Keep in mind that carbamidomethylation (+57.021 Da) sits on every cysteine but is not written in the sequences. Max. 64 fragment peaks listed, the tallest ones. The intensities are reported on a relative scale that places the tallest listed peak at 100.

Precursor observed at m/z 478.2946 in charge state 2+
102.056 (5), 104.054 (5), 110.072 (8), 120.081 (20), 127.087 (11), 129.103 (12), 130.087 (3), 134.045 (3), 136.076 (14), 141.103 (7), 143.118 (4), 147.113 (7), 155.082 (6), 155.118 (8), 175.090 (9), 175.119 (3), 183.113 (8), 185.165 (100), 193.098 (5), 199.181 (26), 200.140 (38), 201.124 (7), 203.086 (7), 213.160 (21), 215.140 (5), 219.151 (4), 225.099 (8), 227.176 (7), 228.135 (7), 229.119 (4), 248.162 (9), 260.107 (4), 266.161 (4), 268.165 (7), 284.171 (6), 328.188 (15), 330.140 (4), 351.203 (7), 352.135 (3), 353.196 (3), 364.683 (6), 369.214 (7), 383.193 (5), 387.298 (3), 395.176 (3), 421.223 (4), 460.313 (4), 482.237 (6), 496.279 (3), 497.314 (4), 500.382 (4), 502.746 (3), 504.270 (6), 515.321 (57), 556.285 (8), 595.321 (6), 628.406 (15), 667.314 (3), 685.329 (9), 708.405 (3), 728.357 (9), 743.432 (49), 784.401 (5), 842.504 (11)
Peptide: LVDLPGLTK 0.90; else LVDLPGITK 0.10
The sequence fits with Ile and with Leu.
Mods: none
Chemical formula: C44H78N10O13
Theoretical neutral mass: 954.5750 Da
Intensity explained: 54%
Order taken from the database: P5-L7
What each peak is, taking the likeliest candidate: 185.165 a2, 515.321 y5, 743.432 y7, 213.160 b2, 328.188 b3, 628.406 y6, 129.103 y1-H2O, 127.087 int(PG-CO), 842.504 y8, 248.162 y2, 201.124 y4-NH3 2+, 369.214 int(PGLT), 147.113 y1, 268.165 int(LPG), 155.082 int(PG), 383.193 int(DLPG), 215.140 int(LT), 497.314 y5-H2O, 229.119 int(DL), 130.087 y1-NH3

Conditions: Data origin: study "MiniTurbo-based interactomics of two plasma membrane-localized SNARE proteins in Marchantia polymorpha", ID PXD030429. The sample was taken from Marchantia polymorpha. The sample was digested using trypsin. How were the spectra acquired? On Q Exactive, using HCD.